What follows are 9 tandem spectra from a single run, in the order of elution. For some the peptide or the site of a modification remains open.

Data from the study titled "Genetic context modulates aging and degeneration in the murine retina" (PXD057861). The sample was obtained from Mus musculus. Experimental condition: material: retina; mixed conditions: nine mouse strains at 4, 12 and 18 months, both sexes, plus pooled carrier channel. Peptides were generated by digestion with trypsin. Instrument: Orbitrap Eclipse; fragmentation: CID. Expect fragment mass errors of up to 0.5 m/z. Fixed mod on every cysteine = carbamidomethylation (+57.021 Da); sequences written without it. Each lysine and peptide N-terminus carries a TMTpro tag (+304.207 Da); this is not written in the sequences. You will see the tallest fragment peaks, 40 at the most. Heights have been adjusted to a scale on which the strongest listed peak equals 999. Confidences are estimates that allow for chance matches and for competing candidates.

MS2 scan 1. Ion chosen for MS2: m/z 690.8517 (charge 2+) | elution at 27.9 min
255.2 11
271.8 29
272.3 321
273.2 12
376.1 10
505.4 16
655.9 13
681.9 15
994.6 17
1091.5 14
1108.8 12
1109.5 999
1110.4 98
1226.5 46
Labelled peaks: y2 = 272.3, b2 = 505.4, b7 = 994.6, b8-H2O = 1091.5, b8 = 1109.5, b8 isotope = 1110.4
ID: AEGTTTEDPR (prob. 90%)
PTMs: only the fixed ones
Intensity explained: 91%
Backbone bonds with an ion: 3 of 9

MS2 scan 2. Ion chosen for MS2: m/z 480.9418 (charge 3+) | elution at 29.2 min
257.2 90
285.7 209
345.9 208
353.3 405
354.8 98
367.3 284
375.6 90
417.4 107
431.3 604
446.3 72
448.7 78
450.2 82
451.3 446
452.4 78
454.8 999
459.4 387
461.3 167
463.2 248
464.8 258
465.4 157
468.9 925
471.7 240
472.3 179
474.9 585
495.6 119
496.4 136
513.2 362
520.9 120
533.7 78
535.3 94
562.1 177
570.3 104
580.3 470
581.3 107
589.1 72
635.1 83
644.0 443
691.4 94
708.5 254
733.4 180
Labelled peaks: b2++ = 257.2, b3++ = 285.7, y3++ = 354.8, b4++ = 367.3, b5++ = 431.3, y1 = 451.3, y1 isotope = 452.4, y5++ = 464.8, prec-H2O+++ = 474.9, b6++ = 495.6, b2 = 513.2, y6++ = 533.7, b3 = 570.3, y2 = 580.3, y2 isotope = 581.3, y3-NH3 = 691.4, y3 = 708.5, b4 = 733.4
ID: AHGYQEK (prob. 99%)
PTMs: only the fixed ones
Intensity explained: 45%
Backbone bonds with an ion: 6 of 6

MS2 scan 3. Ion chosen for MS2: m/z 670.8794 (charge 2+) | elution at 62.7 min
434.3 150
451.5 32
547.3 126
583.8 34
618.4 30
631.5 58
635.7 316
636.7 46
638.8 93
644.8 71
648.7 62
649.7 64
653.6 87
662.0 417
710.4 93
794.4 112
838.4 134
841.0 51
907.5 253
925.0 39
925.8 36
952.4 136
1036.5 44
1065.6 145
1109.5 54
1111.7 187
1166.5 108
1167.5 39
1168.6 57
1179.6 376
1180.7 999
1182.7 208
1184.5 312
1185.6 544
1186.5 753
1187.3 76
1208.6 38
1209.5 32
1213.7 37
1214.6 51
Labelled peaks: b1 = 434.3, b2 = 547.3, y5 = 631.5, prec-H2O++ = 662.0, b3 = 710.4, y6 = 794.4, b4 = 838.4, y7 = 907.5, b5 = 952.4, b6 = 1065.6, b7 = 1166.5, b7 isotope = 1167.5
ID: ELYQNLTR (prob. 99%)
PTMs: only the fixed ones
Intensity explained: 27%
Backbone bonds with an ion: 7 of 7

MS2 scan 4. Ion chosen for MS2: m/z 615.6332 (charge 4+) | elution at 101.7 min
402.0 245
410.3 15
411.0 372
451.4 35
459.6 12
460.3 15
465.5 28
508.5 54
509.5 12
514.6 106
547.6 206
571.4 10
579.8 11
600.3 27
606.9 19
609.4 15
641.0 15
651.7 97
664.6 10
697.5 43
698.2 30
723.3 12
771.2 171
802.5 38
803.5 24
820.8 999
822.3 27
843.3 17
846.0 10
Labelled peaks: y5++ = 411.0, y1 = 451.4, y2 = 508.5, y2 isotope = 509.5, b7++ = 697.5, b8++ = 771.2, y5-H2O = 802.5, b9++ = 820.8
ID: KLTLDTIFVPNTGK (prob. 99%)
PTMs: only the fixed ones
Intensity explained: 64%
Backbone bonds with an ion: 5 of 13

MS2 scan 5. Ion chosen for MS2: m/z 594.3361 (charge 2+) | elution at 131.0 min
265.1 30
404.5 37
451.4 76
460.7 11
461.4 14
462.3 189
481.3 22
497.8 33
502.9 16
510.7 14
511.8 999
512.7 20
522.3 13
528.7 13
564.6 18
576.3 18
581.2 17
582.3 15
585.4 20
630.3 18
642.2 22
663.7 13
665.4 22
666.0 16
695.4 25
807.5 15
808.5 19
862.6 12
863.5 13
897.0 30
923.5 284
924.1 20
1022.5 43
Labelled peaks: y2 = 265.1, prec-H2O++ = 585.4, b3 = 695.4, b4 = 808.5, b5 = 923.5, b6 = 1022.5
ID: LYNLDVF (prob. 99%)
PTMs: only the fixed ones
Intensity explained: 20%
Backbone bonds with an ion: 4 of 6

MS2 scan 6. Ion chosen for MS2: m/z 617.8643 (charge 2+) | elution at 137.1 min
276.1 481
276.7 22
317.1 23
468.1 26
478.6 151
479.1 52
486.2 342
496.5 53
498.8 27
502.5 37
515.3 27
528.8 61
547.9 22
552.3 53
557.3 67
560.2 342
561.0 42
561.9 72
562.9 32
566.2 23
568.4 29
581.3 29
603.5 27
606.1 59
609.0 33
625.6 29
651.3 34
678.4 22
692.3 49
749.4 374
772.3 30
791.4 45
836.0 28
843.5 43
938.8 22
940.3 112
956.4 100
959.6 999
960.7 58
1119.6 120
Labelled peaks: y2 = 276.1, y4 = 486.2, y5 = 557.3, b3 = 678.4, b4 = 749.4, b6 = 959.6, b6 isotope = 960.7
ID: LFLAPLPC (prob. 45%)

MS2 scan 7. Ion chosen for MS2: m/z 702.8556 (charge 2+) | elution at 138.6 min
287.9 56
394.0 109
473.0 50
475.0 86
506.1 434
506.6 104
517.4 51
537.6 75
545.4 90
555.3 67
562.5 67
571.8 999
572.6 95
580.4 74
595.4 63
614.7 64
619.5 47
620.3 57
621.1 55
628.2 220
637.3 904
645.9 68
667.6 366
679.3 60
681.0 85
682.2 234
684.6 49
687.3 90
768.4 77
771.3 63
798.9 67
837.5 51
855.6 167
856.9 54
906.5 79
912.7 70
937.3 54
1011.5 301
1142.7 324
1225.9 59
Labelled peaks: y3 = 394.0, y6-H2O = 619.5, y6 = 637.3, b4 = 768.4, b5 or y8 = 855.6, b6 = 912.7, b7 = 1011.5, b8 = 1142.7
ID: MNAFSGVMML (prob. 99%)
PTMs: only the fixed ones
Intensity explained: 33%
Backbone bonds with an ion: 4 of 9

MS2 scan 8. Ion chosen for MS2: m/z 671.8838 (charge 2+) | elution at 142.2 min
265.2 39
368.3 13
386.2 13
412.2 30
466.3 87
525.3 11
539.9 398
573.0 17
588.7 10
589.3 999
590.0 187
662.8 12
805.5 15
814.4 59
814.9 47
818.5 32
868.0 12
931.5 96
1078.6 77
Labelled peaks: y2 = 265.2, y3 = 412.2, y4 = 525.3, b6 = 931.5, b7 = 1078.6
ID: TTPDVIFVF (prob. 90%)
PTMs: only the fixed ones
Intensity explained: 12%
Backbone bonds with an ion: 3 of 8

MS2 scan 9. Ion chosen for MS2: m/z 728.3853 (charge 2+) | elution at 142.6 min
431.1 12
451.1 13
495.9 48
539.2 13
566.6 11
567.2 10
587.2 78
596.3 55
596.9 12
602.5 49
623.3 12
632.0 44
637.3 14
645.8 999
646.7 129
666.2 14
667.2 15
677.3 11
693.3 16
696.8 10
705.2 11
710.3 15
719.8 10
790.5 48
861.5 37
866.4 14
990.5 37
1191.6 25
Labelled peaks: b3 = 790.5, b4 = 861.5, b5 = 990.5, b7 = 1191.6
ID: WWIAESNVF (prob. 90%)
PTMs: only the fixed ones
Intensity explained: 8%
Backbone bonds with an ion: 4 of 8